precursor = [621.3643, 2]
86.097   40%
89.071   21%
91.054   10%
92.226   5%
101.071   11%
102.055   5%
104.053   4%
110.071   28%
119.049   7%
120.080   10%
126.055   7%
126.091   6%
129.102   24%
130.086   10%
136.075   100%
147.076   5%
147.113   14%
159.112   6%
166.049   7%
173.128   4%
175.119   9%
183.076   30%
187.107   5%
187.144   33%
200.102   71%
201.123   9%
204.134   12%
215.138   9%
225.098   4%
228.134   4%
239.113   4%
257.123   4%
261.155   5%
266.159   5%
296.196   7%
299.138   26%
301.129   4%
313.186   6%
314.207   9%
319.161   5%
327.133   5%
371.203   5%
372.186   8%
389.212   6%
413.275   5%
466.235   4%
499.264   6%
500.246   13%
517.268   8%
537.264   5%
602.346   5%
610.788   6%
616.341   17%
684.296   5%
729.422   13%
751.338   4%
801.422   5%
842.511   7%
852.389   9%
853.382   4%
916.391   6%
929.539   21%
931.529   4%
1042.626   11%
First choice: AQISLLVQQNK
Confidence in the match: 99%
Also possible: -
Calculated mass: 1240.7139 Da | Precursor mass error: +0.1 ppm | Species: Drosophila melanogaster | Measured neutral mass: 1240.714 Da
Fragment annotation: 86.10 [imm. L/I] | 101.07 [imm. Q] | 129.10 [y1-H2O] | 130.09 [y1-NH3] | 147.11 [y1] | 183.08 [b2-NH3] | 200.10 [b2] | 261.16 [y2] | 296.20 [int ISL-H2O] | 313.19 [b3] | 314.21 [int ISL] | 371.20 [y3-H2O] | 372.19 [y3-NH3] | 389.21 [y3] | 413.28 [int SLLV] | 499.26 [y4-H2O] | 500.25 [y4-NH3] | 517.27 [y4] | 616.34 [y5] | 729.42 [y6] | 842.51 [y7] | 929.54 [y8] | 1042.63 [y9]

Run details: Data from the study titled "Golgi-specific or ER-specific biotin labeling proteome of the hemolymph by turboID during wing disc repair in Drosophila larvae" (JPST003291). Species: Drosophila melanogaster. Sample conditions: material: larval hemolymph; genotype: fat body Mgat2-V5-TurboID (Golgi-targeted); treatment: wing disc ablation. Protease for the digest: trypsin. Tandem mass spectra were obtained on Q Exactive by means of HCD fragmentation.